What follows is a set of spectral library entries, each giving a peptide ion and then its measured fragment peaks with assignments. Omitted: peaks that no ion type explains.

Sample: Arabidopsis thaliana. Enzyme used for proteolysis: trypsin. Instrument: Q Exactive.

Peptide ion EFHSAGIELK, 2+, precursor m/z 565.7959
<pre>
147.112 | 373 <y1>
216.098 | 75 <int(SAG)>
225.100 | 96 <int(HS)>
249.122 | 201 <a2>
260.194 | 470 <y2>
371.229 | 105 <y3-H2O>
396.165 | 265 <b3-H2O>
414.176 | 289 <b3>
418.735 | 291 <y8-H2O²⁺>
427.739 | 964 <y8²⁺>
483.195 | 96 <b4-H2O>
501.273 | 122 <y9²⁺>
554.234 | 111 <b5-H2O>
556.789 | 999 <parent-H2O²⁺>
559.344 | 146 <y5>
611.252 | 144 <b6-H2O>
629.265 | 146 <b6>
630.380 | 284 <y6>
717.412 | 812 <y7>
724.341 | 103 <b7-H2O>
742.355 | 152 <b7>
853.383 | 226 <b8-H2O>
854.467 | 184 <y8>
871.392 | 298 <b8>
</pre>
Certainty: 99%

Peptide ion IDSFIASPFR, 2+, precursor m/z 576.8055
<pre>
175.119 | 116 <y1>
201.123 | 209 <a2>
207.113 | 187 <int(SF-CO)>
229.118 | 375 <b2>
235.109 | 87 <int(SF)>
298.140 | 177 <b3-H2O>
316.151 | 209 <b3>
332.125 | 124 <int(DSF-H2O)>
350.135 | 90 <int(DSF)>
402.215 | 171 <y3-NH3>
419.240 | 151 <y3>
435.222 | 90 <a4>
445.208 | 125 <b4-H2O>
463.216 | 101 <b4>
489.247 | 59 <y4-NH3>
506.273 | 505 <y4>
559.295 | 73 <y5-H2O>
690.394 | 999 <y6>
837.462 | 333 <y7>
924.494 | 890 <y8>
1021.508 | 78 <y9-H2O>
1039.519 | 680 <y9>
</pre>
Certainty: 99%

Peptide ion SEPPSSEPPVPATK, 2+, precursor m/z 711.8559
<pre>
147.113 | 12 <y1>
217.078 | 15 <b2>
248.161 | 19 <y2>
314.132 | 12 <b3>
416.251 | 84 <y4>
498.218 | 36 <b5>
555.294 | 45 <y11²⁺>
594.817 | 32 <y12-H2O²⁺>
603.821 | 999 <y12²⁺>
925.507 | 13 <y9>
1012.538 | 15 <y10>
1109.580 | 78 <y11>
1206.630 | 19 <y12>
</pre>
Certainty: 99%

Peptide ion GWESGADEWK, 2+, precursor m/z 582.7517
<pre>
147.113 | 132 <y1>
159.091 | 160 <Imm-W>
216.113 | 719 <a2>
244.108 | 842 <b2>
316.143 | 98 <y5-NH3²⁺>
333.191 | 310 <y2>
444.225 | 80 <y3-H2O>
462.231 | 85 <y3>
577.264 | 141 <y4>
648.299 | 77 <y5>
705.319 | 348 <y6>
792.350 | 999 <y7>
903.378 | 382 <y8-H2O>
921.389 | 937 <y8>
</pre>
Certainty: 99%